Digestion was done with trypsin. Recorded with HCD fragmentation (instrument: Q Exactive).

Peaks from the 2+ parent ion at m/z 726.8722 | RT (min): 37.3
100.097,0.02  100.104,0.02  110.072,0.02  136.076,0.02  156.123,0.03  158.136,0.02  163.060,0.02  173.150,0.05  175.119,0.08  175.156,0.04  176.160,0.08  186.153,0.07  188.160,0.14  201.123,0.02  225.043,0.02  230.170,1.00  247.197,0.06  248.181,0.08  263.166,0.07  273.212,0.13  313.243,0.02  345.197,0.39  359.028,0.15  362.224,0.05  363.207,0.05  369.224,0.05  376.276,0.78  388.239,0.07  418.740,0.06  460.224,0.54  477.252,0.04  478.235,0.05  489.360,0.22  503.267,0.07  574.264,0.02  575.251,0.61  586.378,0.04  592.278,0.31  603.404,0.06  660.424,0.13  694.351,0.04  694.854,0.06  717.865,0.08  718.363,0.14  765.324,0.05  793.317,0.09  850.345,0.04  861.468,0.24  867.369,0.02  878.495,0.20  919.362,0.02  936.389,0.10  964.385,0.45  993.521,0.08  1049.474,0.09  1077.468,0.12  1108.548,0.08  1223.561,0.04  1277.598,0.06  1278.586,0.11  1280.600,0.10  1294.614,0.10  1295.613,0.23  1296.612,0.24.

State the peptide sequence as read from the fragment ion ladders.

The precursor ion at m/z 726.8722 carries charge 2+, so its neutral mass is 1451.730 Da.

We read the y series from the C-terminus, starting from water plus a proton (19.018):
y1 376.276: +357.258 = K(+229.16)
y2 489.360: +113.084 = L/I
y3 603.404: +114.044 = N
y4 660.424: +57.020 = G
y? 878.495: +218.071 = a gap, perhaps A + M(+15.99), or M + S
y? 993.521: +115.026 = D
y? 1108.548: +115.027 = D
Mass difference, last y ion to MH+: 344.19 = D with the terminal +229.16

Beginning at a proton (1.007), read the b ions from the N-terminus:
b1 345.197: +344.190 = D with the terminal +229.16
b2 460.224: +115.027 = D
b3 575.251: +115.027 = D
b? 793.317: +218.066 = a gap, perhaps A + M(+15.99), or M + S
b? 850.345: +57.028 = G
b? 964.385: +114.040 = N
b? 1077.468: +113.083 = L/I
What is left from the last b ion to MH+ less water: 357.26 = K(+229.16)

These singly charged ions give only part of the sequence: (+229.16)-DDD[218.066 Da]GNLK(+229.16). Read L as L or I.

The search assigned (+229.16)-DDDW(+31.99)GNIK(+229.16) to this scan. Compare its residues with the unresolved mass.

218.066 = W(+31.99) (calculated 218.069)
Calculated mass 1451.730 Da; observed 1451.730 Da.

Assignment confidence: 90%
Fragment annotation: y1 at 376.276 | y2 at 489.360 | y3 at 603.404 | y4 at 660.424 | y5 at 878.495 | y6 at 993.521 | y7 at 1108.548 | b1 at 345.197 | b2 at 460.224 | b3 at 575.251 | b4 at 793.317 | b5 at 850.345 | b6 at 964.385 | b7 at 1077.468 | y3-NH3 at 586.378 | y5-NH3 at 861.468 | a4 at 765.324 | a6 at 936.389 | a7 at 1049.474 | precursor-H2O++ at 717.865 | precursor-NH3++ at 718.363 | intact tag at 230.170